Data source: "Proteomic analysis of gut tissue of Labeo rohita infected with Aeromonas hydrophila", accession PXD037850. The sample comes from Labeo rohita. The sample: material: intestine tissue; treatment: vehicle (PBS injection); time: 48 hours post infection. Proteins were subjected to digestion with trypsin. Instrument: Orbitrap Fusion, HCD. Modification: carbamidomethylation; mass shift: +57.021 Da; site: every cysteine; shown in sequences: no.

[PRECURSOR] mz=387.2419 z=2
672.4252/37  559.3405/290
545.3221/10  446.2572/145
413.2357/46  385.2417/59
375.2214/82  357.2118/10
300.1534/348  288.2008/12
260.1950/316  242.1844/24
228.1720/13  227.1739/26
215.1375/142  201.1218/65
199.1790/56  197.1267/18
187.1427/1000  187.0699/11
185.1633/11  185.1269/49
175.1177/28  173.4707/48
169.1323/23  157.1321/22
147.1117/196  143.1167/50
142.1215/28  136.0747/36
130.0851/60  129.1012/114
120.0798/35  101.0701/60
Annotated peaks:
y1+ +K 147.1117
y2+ +I 260.1950
y3+ +D 375.2214
y4+ +A 446.2572
y5+ +I 559.3405
y6+ +L 672.4252
b2+ +TL 215.1375
y1-H2O+ 129.1012
y1-NH3+ 130.0851
y2-H2O+ 242.1844
y3-H2O+ 357.2118
b2-H2O+ 197.1267
a2+ 187.1427
int. IA-CO 157.1321
int. IA 185.1269
int. AD 187.0699
int. LI-CO 199.1790
int. LI 227.1739
int. IAD 300.1534
int. LIAD 413.2357
What it could be: {"TLIADIK": "near certain, 99%"}
Calculated mass: 772.4695 Da | Explained intensity: 86% | Source protein: Erythroid membrane-associated protein (H4Q32_000707, A0ABQ8LLX4) | Precursor neutral mass: 772.469 Da